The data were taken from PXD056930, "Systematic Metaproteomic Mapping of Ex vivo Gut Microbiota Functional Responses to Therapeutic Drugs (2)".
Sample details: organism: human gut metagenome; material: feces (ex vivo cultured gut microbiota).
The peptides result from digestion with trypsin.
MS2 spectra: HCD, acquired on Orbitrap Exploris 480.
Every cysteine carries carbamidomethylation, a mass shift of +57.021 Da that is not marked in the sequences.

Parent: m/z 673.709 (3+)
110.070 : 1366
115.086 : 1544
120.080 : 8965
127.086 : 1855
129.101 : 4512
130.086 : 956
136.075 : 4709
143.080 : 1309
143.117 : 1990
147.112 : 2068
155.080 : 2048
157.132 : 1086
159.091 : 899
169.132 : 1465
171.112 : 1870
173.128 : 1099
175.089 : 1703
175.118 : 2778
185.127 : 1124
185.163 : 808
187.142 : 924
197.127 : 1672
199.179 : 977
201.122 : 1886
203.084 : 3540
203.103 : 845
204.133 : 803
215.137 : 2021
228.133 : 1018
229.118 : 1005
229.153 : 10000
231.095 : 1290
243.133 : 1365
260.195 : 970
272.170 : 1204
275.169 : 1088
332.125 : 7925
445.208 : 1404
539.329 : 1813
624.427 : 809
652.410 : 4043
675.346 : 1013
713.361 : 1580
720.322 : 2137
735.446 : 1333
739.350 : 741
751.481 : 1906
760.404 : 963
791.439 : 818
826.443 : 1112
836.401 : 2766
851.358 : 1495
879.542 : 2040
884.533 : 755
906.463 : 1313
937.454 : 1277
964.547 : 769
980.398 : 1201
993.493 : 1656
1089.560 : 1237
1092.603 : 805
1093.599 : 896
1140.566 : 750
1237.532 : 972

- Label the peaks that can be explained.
  - b(2)-NH3²⁺, 120.080
- y(1)-H2O, 129.101
- y(1)-NH3, 130.086
- y(1), 147.112
- y(2), 204.133
- y(3), 275.169
- b(5), 539.329
- b(6), 652.410
- y(14)-H2O²⁺, 675.346
- b(7), 751.481
- y(9), 791.439
- b(8), 879.542
- y(10), 906.463
- y(11), 993.493
- y(12), 1140.566

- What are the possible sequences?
  VRSPVIVQFSN[Deamidated]GGAAFIAGK
Conf.: secure

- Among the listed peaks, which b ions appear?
  b5, b6, b7 and b8.

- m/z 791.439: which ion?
  At m/z 791.439: y(9), corresponding to the last 9 residues (GGAAFIAGK), charge 1+.